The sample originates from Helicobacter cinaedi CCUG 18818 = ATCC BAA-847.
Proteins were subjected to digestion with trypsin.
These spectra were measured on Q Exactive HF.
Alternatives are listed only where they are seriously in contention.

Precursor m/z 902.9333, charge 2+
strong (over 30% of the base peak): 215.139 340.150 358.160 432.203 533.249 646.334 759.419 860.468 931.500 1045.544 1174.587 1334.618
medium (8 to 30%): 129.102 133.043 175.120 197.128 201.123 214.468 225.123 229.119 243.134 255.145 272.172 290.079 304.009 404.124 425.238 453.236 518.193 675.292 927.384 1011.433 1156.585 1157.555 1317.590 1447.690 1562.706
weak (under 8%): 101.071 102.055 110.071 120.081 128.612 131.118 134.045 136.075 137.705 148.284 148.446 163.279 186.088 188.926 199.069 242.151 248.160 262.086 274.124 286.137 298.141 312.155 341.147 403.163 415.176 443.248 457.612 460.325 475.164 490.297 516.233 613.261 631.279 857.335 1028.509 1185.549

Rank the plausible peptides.
ELDLC[+57.0215]ENATLITC[+57.0215]PR, near certain

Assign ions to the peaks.
102.055 = a1+; 133.043 = immonium C(cam); 134.045 = immonium C(cam) iso1; 175.120 = y1+; 186.088 = internal NA; 201.123 = internal LD-CO; 215.139 = a2+; 225.123 = b2-H2O+; 229.119 = internal LD; 243.134 = b2+; 255.145 = y2-NH3+; 262.086 = internal TC[+57.0215]; 272.172 = y2+; 274.124 = internal LC[+57.0215]; 290.079 = internal C[+57.0215]E; 340.150 = b3-H2O+; 358.160 = b3+; 403.163 = internal LC[+57.0215]E; 404.124 = internal C[+57.0215]EN; 415.176 = y3-NH3+; 432.203 = y3+; 453.236 = b4-H2O+; 475.164 = internal C[+57.0215]ENA; 518.193 = internal DLC[+57.0215]E; 533.249 = y4+; 613.261 = b5-H2O+; 631.279 = b5+; 646.334 = y5+; 759.419 = y6+; 857.335 = b7-NH3+; 860.468 = y7+; 927.384 = b8-H2O+; 931.500 = y8+; 1028.509 = y9-NH3+; 1045.544 = y9+; 1156.585 = y10-H2O+; 1157.555 = y10-NH3+; 1174.587 = y10+; 1317.590 = y11-NH3+; 1334.618 = y11+; 1447.690 = y12+

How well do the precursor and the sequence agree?
From the calculated m/z, 902.9320, an error of +1.4 ppm follows.

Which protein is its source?
Amidohydrolase family protein (HCBAA847_0977, A0AAI8MME7), residues 277 to 291.

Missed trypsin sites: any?
No site was missed.